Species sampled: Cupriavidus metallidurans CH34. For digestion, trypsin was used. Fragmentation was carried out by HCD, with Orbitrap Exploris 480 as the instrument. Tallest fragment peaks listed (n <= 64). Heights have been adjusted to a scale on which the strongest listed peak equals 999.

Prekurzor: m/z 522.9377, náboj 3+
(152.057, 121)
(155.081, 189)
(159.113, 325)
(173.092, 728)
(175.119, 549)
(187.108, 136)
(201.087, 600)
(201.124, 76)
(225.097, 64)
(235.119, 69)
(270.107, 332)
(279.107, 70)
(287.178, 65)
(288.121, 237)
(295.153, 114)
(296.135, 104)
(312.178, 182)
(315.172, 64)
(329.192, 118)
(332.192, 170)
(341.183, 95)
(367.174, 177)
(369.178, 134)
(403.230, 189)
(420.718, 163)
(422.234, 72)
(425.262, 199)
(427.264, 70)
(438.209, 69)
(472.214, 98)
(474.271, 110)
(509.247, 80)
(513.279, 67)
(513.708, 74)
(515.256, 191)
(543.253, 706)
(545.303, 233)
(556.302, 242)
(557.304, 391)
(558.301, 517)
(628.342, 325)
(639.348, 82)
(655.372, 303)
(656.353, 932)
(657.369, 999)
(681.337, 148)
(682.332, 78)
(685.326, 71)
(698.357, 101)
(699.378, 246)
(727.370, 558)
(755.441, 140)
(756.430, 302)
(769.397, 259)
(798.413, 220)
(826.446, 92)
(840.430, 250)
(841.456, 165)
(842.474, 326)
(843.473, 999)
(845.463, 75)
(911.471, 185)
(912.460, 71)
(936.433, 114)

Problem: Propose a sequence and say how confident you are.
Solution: ERDAAIAAAH(ox)AAAGQK, good, 90%

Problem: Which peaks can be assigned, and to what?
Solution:
mz,ion
296.135,AAH(ox) internal
332.192,y3
367.174,AAAH(ox) internal
403.230,y4
420.718,y9++
472.214,b4
474.271,y5
515.256,a5
543.253,b5
545.303,y6
681.337,y7-NH3
698.357,y7
699.378,a7
727.370,b7
769.397,y8
798.413,b8
840.430,y9
911.471,y10

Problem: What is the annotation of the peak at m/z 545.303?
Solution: For m/z 545.303, the assignment is y6: the last 6 residues (AAAGQK), charge 1+.

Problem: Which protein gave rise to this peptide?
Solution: Uncharacterized protein (Rmet_4400, Q1LF11), residues 71 to 86.

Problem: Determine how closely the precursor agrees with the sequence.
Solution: The calculated m/z is 522.9376, so the error is +0.2 ppm.